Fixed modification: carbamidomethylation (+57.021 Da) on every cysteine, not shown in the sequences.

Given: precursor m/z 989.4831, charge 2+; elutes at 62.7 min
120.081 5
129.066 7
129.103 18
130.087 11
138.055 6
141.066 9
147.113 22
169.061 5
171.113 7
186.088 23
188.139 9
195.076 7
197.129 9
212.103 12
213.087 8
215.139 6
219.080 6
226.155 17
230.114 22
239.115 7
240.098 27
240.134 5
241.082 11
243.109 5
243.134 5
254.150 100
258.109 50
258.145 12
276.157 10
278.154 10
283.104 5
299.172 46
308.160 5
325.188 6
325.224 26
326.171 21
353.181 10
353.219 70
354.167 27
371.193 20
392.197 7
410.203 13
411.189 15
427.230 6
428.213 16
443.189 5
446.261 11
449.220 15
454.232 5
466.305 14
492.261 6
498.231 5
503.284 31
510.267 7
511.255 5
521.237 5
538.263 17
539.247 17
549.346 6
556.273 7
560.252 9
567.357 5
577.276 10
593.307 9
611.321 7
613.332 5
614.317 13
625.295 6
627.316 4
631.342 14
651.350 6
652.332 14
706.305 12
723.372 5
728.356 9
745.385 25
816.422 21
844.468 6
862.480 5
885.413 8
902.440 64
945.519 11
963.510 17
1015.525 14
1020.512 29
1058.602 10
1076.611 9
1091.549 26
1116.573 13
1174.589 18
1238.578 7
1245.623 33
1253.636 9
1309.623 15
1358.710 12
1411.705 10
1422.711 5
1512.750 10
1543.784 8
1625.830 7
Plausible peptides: {"QEIGQIAM(ox)AGFANQGGLEK": "highly likely, 90%"}
Elemental formula: C84H136N24O29S | Bond coverage: 15 of 18 | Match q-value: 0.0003 | Protein's organism: Treponema denticola | Precursor neutral mass: 1976.952 Da | Residues the ladder does not order: Q1-E2, G10-F11, G16-L17
Identified fragments: y1+ +K 147.113; y2+ +E 276.157; y4+ +GL 446.261; y5+ +G 503.284; y6+ +Q 631.342; y7+ +N 745.385; y8+ +A 816.422; y10+ +GF 1020.512; y11+ +A 1091.549; y12+ +M(ox) 1238.578; y13+ +A 1309.623; y14+ +I 1422.711; b2+ +QE 258.109; b3+ +I 371.193; b4+ +G 428.213; b5+ +Q 556.273; y1-H2O+ 129.103; y1-NH3+ 130.087; y2-H2O+ 258.145; y6-H2O+ 613.332; y6-NH3+ 614.317; y7-NH3+ 728.356; y12-CH4SO+ 1174.589; y13-CH4SO+ 1245.623; y14-CH4SO+ 1358.710; y16-CH4SO+ 1543.784; b2-H2O+ 240.098; b2-NH3+ 241.082; b3-H2O+ 353.181; b3-NH3+ 354.167; b4-H2O+ 410.203; b4-NH3+ 411.189; b5-H2O+ 538.263; b5-NH3+ 539.247; b6-H2O+ 651.350; b6-NH3+ 652.332; b7-NH3+ 723.372; b14-CH4SO+ 1411.705; a2+ 230.114; internal-QGG 243.109; internal-IGQ 299.172; imm(F) 120.081

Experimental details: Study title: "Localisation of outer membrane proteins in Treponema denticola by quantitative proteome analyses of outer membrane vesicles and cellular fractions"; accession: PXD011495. Sample organism: Treponema denticola ATCC 35405. Conditions of this sample: strain: ATCC 35405. Proteins were subjected to digestion with trypsin. Spectra from Q Exactive, fragmentation method HCD.